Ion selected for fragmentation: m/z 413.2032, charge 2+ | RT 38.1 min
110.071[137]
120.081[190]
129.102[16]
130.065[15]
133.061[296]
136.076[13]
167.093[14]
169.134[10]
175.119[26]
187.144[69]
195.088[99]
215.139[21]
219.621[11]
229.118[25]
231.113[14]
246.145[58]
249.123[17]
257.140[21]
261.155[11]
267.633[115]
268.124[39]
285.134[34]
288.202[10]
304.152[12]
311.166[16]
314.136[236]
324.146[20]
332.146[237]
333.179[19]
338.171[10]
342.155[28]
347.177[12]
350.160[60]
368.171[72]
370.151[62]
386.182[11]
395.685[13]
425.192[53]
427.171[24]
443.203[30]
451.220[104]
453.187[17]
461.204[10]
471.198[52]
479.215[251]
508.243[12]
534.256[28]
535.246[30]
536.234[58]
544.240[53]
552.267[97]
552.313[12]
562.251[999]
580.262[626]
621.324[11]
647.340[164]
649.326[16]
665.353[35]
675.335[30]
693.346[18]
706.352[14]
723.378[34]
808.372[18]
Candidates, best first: {"HGHFTIN": "probable, 95%"}
Modifications: none
Cleavage: one end was not made by the enzyme
Fragment ions: 110.071 is immonium H, 120.081 is immonium F, 133.061 is y1, 167.093 is a2, 187.144 is TI-CO internal, 195.088 is b2, 215.139 is TI internal, 229.118 is y2-NH3, 231.113 is FT-H2O internal, 246.145 is y2, 249.123 is FT internal, 257.140 is HF-CO internal, 285.134 is HF internal, 304.152 is a3, 314.136 is b3-H2O, 332.146 is b3, 338.171 is b6-H2O++, 342.155 is GHF internal, 347.177 is b6++, 368.171 is HFT-H2O internal, 386.182 is HFT internal, 443.203 is GHFT internal, 451.220 is a4, 461.204 is b4-H2O, 479.215 is b4, 552.267 is a5, 562.251 is b5-H2O, 580.262 is b5, 665.353 is a6, 675.335 is b6-H2O, 693.346 is b6

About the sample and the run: Proteins were proteolysed with trypsin. Measured on Orbitrap Exploris 480.